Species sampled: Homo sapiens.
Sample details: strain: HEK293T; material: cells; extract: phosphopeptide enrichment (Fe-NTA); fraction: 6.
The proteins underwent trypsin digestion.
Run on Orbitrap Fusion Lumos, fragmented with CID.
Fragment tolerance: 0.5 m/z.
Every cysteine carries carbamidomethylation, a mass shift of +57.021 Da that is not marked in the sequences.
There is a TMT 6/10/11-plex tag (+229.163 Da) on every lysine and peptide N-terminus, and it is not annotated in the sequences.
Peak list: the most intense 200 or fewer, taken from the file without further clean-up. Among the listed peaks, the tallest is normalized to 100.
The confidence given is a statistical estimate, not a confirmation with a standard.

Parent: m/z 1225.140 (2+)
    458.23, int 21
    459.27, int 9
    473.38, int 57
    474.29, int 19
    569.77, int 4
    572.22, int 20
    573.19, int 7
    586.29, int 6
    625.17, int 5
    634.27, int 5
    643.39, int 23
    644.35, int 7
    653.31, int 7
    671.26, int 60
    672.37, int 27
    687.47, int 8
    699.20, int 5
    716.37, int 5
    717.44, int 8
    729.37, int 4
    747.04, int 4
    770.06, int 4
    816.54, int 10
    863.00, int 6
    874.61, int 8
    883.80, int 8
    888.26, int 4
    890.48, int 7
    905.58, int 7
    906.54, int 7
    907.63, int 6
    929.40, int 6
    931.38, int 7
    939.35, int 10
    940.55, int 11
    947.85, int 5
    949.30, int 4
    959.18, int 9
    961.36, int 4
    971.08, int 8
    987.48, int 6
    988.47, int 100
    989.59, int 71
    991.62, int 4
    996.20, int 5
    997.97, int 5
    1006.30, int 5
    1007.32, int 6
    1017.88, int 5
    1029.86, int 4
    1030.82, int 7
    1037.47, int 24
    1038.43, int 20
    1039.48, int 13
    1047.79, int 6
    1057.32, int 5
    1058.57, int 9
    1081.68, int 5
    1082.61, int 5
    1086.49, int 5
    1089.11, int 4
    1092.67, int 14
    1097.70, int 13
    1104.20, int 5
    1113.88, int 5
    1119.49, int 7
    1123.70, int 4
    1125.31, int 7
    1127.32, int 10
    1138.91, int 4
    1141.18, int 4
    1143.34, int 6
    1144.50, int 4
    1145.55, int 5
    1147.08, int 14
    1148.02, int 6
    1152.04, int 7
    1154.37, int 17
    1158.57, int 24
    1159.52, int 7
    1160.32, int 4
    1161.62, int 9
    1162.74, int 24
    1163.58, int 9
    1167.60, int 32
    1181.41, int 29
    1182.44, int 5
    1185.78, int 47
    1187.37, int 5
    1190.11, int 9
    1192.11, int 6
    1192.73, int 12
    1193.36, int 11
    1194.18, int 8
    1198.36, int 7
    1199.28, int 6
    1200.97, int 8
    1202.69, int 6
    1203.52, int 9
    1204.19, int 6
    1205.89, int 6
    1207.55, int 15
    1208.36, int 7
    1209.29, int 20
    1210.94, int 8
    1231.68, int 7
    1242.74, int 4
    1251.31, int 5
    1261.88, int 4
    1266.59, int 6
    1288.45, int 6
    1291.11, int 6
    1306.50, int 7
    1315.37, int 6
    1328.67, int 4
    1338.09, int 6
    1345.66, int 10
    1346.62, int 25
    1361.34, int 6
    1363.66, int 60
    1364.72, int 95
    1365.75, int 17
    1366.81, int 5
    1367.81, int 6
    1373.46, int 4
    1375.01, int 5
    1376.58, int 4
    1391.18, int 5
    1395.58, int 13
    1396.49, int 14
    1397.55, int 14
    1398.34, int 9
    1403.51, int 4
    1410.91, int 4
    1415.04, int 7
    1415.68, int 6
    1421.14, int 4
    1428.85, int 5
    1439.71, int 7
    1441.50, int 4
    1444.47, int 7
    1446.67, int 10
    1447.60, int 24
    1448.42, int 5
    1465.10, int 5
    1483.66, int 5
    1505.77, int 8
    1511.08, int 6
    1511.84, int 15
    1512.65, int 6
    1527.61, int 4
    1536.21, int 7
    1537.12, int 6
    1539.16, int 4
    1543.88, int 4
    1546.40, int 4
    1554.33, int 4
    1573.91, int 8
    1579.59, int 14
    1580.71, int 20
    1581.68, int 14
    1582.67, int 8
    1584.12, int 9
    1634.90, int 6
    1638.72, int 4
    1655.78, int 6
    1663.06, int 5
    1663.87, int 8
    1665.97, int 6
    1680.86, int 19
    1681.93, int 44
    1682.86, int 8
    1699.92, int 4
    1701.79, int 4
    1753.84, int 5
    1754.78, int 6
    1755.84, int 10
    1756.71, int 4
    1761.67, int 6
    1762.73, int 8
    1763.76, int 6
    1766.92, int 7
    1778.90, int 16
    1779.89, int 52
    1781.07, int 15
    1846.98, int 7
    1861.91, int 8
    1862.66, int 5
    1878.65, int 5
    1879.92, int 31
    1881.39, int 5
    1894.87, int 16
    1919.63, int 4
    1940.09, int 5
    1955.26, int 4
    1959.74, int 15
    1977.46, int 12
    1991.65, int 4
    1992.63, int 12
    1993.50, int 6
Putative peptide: LDNVPHT(+79.97)PSSYIETLPK
Confidence: 0.99
Chemical formula: C102[13C]8H176N23[15N]2O35P | Theoretical neutral mass: 2448.2707 Da | Explained intensity: 34% | Bond coverage: 14 of 16 | Protein: Nucleosome assembly protein 1-like 4 (NAP1L4, Q99733) | Protein positions: 45-61 | Protein's organism: Homo sapiens
Annotated peaks: b2 = 458.23, b2 isotope = 459.27, y2 = 473.38, y2 isotope = 474.29, b3 = 572.22, b3 isotope = 573.19, y3 = 586.29, a4 = 643.39, b4-H2O = 653.31, b4 = 671.26, b4 isotope = 672.37, y4 = 687.47, y5 = 816.54, b6 = 905.58, y6 = 929.40, y14^2+ = 939.35, b7-H3PO4 or b16-H3PO4^2+ = 988.47, b16^2+ = 1037.47, a7 = 1058.57, b7 = 1086.49, y7 = 1092.67, y8-H2O = 1161.62, y9 = 1266.59, y10-H2O = 1345.66, y10-NH3 = 1346.62, y10 = 1363.66, y11-H3PO4 = 1446.67, y13-H3PO4 = 1680.86, y12 = 1681.93, y12 isotope = 1682.86, b13 = 1762.73, b13 isotope = 1763.76, y13 = 1778.90, y14-H3PO4 = 1779.89, y14-H3PO4 isotope = 1781.07, b15-NH3 = 1959.74